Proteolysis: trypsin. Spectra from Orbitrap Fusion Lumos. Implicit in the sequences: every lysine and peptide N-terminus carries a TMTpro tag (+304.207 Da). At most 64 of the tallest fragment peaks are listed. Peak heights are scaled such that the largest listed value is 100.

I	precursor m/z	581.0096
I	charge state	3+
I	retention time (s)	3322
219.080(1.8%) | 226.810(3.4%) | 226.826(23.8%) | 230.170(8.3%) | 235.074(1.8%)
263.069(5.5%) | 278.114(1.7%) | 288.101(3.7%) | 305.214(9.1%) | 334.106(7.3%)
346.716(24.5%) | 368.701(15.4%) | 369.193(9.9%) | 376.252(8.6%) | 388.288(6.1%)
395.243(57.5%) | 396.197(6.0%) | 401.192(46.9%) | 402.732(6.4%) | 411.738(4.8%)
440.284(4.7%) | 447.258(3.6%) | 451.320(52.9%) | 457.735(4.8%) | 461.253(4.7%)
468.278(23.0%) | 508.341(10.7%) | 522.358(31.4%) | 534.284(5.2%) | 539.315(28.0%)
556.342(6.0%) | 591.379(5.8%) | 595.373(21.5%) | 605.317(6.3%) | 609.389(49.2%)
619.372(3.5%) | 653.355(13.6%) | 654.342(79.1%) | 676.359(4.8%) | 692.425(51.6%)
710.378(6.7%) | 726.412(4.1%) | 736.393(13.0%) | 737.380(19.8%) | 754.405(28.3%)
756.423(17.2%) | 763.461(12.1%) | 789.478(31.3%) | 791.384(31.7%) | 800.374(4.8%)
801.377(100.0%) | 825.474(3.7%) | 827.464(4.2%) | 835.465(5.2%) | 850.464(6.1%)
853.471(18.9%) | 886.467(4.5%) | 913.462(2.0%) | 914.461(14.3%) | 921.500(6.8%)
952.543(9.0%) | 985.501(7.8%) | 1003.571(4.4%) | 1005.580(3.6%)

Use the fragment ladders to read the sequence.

Precursor (3+) at m/z 581.0096: neutral mass 1740.007 Da.

The y ladder begins at 19.018 (water plus a proton) and is read from the C-terminus:
y1 451.320: +432.302 = K(+304.21)
y2 508.341: +57.021 = G
y3 595.373: +87.032 = S
y4 692.425: +97.052 = P
y5 789.478: +97.053 = P
From the end of the y ladder to the whole peptide (MH+): 951.54 = residues not identified by this step

b series, read from the N-terminus, starting from a proton (1.007):
b1 376.252: +375.245 = A with the terminal +304.21
b2 539.315: +163.063 = Y
b3 653.355: +114.040 = N
b4 754.405: +101.050 = T
b5 853.471: +99.066 = V
b6 952.543: +99.072 = V

The assignment is AYNTVVPPSGK, and calculation gives its mass as 1740.007 Da.

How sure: 99%
Fragment assignments: 395.243 y5^2 | 451.320 y1 | 692.425 y4 | 789.478 y5 | 754.405 b4 | 539.315 b2 | 346.716 y4^2 | 595.373 y3 | 737.380 b4-NH3 | 853.471 b5 | 653.355 b3 | 736.393 b4-H2O | 508.341 y2 | 305.214 cleaved tag | 952.543 b6 | 376.252 b1 | 835.465 b5-H2O | 726.412 a4 | 825.474 a5
Likely interfering peptide: YADM(ox)LAM(ox)SAK (3+, m/z 580.98): 522.358 y2 | 609.389 y3 | 654.342 b3 | 756.423 y4 | 801.377 b4 | 827.464 y5 | 914.461 b5 | 985.501 b6